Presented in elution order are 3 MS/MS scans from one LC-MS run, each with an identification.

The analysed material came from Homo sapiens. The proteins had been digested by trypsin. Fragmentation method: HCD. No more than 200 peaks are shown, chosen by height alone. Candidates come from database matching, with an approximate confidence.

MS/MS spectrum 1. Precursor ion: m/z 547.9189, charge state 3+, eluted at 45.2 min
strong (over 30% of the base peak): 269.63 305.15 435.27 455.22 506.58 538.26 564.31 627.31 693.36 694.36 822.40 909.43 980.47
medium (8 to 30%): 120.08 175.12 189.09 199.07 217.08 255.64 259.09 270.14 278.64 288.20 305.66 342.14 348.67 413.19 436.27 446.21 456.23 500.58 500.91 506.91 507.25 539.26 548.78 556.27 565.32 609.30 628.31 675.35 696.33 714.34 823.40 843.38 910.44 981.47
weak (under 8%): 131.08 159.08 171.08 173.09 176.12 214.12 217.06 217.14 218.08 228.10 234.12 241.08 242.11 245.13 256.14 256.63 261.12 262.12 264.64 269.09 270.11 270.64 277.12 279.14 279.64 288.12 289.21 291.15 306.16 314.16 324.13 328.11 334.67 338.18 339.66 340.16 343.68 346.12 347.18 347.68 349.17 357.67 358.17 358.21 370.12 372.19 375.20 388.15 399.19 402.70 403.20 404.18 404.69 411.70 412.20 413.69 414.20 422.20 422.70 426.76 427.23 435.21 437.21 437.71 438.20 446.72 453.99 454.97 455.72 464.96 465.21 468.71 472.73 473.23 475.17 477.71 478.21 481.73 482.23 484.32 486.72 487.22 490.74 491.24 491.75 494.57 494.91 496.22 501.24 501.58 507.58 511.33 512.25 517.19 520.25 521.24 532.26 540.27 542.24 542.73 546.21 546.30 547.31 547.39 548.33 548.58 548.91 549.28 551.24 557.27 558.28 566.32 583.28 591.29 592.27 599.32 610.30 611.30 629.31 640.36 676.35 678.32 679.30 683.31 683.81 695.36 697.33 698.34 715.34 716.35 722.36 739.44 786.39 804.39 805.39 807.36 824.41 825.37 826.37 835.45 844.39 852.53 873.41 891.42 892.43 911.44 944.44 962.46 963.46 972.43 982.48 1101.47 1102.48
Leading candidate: (ac)-M(ox)GSNLTASEEEFLR
Reliability: almost certain
Modified residues: acetylation on the N-terminus and oxidation on M1
Elemental formula: C68H108N18O27S
Error: -0.2 ppm
Measured neutral mass: 1640.735 Da
Peak identities:
| m/z | ion |
|---|---|
| 693.36 | y5 |
| 455.22 | y7^2 |
| 564.31 | y4 |
| 909.43 | y7 |
| 822.40 | y6 |
| 435.27 | y3 |
| 694.36 | y5 iso1 |
| 980.47 | y8 |
| 175.12 | y1 |
| 910.44 | y7 iso1 |
| 217.08 | int. SE |
| 288.20 | y2 |
| 823.40 | y6 iso1 |
| 565.32 | y4 iso1 |
| 981.47 | y8 iso1 |
| 199.07 | int. SE-18 |
| 446.21 | y7-18^2 |
| 675.35 | y5-18 |
| 259.09 | int. EE |
| 436.27 | y3 iso1 |
| 189.09 | int. SE-28 |
| 120.08 | imm F |
| 891.42 | y7-18 |
| 695.36 | y5 iso2 |
| 455.72 | y7^2 iso1 |
| 911.44 | y7 iso2 |
| 241.08 | int. EE-18 |
| 804.39 | y6-18 |
| 962.46 | y8-18 |
| 982.48 | y8 iso2 |
| 446.72 | y7-18^2 iso1 |
| 490.74 | y8^2 |
| 346.12 | int. SEE |
| 676.35 | y5-18 iso1 |
| 481.73 | y8-18^2 |
| 963.46 | y8-18 iso1 |
| 824.41 | y6 iso2 |
| 805.39 | y6-18 iso1 |
| 546.30 | y4-18 |
| 402.70 | y6-18^2 |
| 566.32 | y4 iso2 |
| 270.11 | b3-64 |
| 159.08 | int. AS |
| 411.70 | y6^2 |
| 372.19 | int. GSNL |
| 475.17 | int. SEEE |
| 482.23 | y8-18^2 iso1 |
| 491.24 | y8^2 iso1 |
| 289.21 | y2 iso1 |
| 347.18 | y5^2 |
| 532.26 | y9-18^2 |
| 547.31 | y4-18 iso1 |
| 277.12 | int. EF |
| 412.20 | y6^2 iso1 |
| 218.08 | int. SE iso1 |
| 347.68 | y5^2 iso1 |
| 173.09 | int. TA |
| 328.11 | int. SEE-18 |
| 131.08 | int. AS-28 |
| 288.12 | int. ASE |
| 338.18 | y5-18^2 |
| 403.20 | y6-18^2 iso1 |
| 176.12 | y1 iso1 |

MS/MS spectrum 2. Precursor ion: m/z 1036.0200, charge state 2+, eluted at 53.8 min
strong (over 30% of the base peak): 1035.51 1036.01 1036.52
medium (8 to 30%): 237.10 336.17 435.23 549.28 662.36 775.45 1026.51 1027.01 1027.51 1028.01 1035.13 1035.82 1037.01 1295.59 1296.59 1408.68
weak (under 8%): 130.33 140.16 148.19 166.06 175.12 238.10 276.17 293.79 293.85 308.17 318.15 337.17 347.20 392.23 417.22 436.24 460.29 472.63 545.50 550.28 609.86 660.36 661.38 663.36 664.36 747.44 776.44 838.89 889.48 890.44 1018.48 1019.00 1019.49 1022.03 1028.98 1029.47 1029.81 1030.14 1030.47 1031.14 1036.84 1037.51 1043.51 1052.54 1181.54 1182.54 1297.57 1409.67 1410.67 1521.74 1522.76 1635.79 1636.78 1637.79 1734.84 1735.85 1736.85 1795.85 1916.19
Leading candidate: (ac)-SAIVHLINYQDDAELATR
Reliability: highly likely
Modified residues: acetylation on the N-terminus
Elemental formula: C90H143N25O31
Error: -6.1 ppm
Measured neutral mass: 2070.025 Da
Peak identities:
| m/z | ion |
|---|---|
| 1027.51 | p-18^2 iso1 |
| 1027.01 | p-18^2 |
| 1295.59 | y11 |
| 1028.01 | p-18^2 iso2 |
| 1296.59 | y11 iso1 |
| 1408.68 | y12 |
| 1409.67 | y12 iso1 |
| 1018.48 | y9 |
| 1181.54 | y10 |
| 347.20 | y3 |
| 1182.54 | y10 iso1 |
| 1522.76 | y13 iso1 |
| 660.36 | y6 |
| 1521.74 | y13 |
| 1410.67 | y12 iso2 |
| 276.17 | y2 |
| 890.44 | y8 |
| 460.29 | y4 |
| 1795.85 | b16 |
| 175.12 | y1 |

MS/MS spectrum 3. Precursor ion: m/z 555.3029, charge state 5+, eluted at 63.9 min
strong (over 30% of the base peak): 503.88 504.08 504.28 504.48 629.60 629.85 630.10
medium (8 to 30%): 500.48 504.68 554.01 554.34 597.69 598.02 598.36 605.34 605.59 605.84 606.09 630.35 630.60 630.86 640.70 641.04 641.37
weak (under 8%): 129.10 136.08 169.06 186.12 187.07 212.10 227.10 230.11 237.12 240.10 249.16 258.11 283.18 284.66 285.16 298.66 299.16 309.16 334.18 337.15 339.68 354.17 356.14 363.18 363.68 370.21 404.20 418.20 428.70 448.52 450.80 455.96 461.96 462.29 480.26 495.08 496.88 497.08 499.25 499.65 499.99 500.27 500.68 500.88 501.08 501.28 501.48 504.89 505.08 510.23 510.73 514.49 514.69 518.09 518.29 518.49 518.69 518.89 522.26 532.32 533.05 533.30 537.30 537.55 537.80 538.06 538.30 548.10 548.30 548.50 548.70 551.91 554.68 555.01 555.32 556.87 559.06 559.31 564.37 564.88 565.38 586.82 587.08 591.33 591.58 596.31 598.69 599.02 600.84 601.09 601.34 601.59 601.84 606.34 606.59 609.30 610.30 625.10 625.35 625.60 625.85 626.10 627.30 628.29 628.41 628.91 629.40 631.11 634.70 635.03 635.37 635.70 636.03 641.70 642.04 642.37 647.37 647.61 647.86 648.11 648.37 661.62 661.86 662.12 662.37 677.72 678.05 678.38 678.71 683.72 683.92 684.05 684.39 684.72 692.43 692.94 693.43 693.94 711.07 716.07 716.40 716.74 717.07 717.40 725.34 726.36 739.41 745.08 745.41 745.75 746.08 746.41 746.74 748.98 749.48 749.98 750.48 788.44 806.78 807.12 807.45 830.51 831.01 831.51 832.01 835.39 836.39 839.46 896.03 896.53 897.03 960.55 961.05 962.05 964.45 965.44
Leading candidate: EGAPGKSPEEMYIQQKVRVLLMLR
Reliability: highly likely
Modified residues: none
Elemental formula: C122H206N34O35S2
Error: -1.6 ppm
Measured neutral mass: 2771.478 Da
Peak identities:
| m/z | ion |
|---|---|
| 504.08 | y21^5 iso1 |
| 504.28 | y21^5 iso2 |
| 503.88 | y21^5 |
| 504.48 | y21^5 iso3 |
| 641.04 | y15^3 iso1 |
| 598.02 | y14^3 iso1 |
| 640.70 | y15^3 |
| 597.69 | y14^3 |
| 641.37 | y15^3 iso2 |
| 598.36 | y14^3 iso2 |
| 745.41 | y18^3 iso1 |
| 716.40 | y17^3 iso1 |
| 692.43 | y11^2 |
| 716.07 | y17^3 |
| 609.30 | b7-18 |
| 692.94 | y11^2 iso1 |
| 745.08 | y18^3 |
| 187.07 | b2 |
| 641.70 | y15^3 iso3 |
| 628.41 | y10^2 |
| 831.01 | y13^2 iso1 |
| 684.05 | y16^3 iso1 |
| 745.75 | y18^3 iso2 |
| 716.74 | y17^3 iso2 |
| 748.98 | y12^2 |
| 598.69 | y14^3 iso3 |
| 749.48 | y12^2 iso1 |
| 830.51 | y13^2 |
| 258.11 | b3 |
| 499.99 | y12^3 iso1 |
| 683.72 | y16^3 |
| 240.10 | b3-18 |
| 831.51 | y13^2 iso2 |
| 746.08 | y18^3 iso3 |
| 169.06 | b2-18 |
| 835.39 | b9-18 |
| 717.07 | y17^3 iso3 |
| 610.30 | b7-18 iso1 |
| 499.65 | y12^3 |
| 518.09 | y22^5 |
| 337.15 | b4-18 |
| 807.12 | y20^3 iso1 |
| 628.91 | y10^2 iso1 |
| 564.37 | y9^2 |
| 749.98 | y12^2 iso2 |
| 136.08 | imm Y |
| 896.53 | y14^2 iso1 |
| 806.78 | y20^3 |
| 532.32 | y4 |
| 461.96 | y11^3 |
| 832.01 | y13^2 iso3 |
| 807.45 | y20^3 iso2 |
| 462.29 | y11^3 iso1 |
| 564.88 | y9^2 iso1 |
| 897.03 | y14^2 iso2 |
| 896.03 | y14^2 |
| 836.39 | b9-18 iso1 |
| 683.92 | y11-17^2 |
| 961.05 | y15^2 iso1 |
| 418.20 | b9-18^2 |
| 522.26 | b6-18 |
| 354.17 | b8-17^2 |
| 565.38 | y9^2 iso2 |
| 450.80 | y7^2 |
| 960.55 | y15^2 |
| 750.48 | y12^2 iso3 |
| 230.11 | a3 |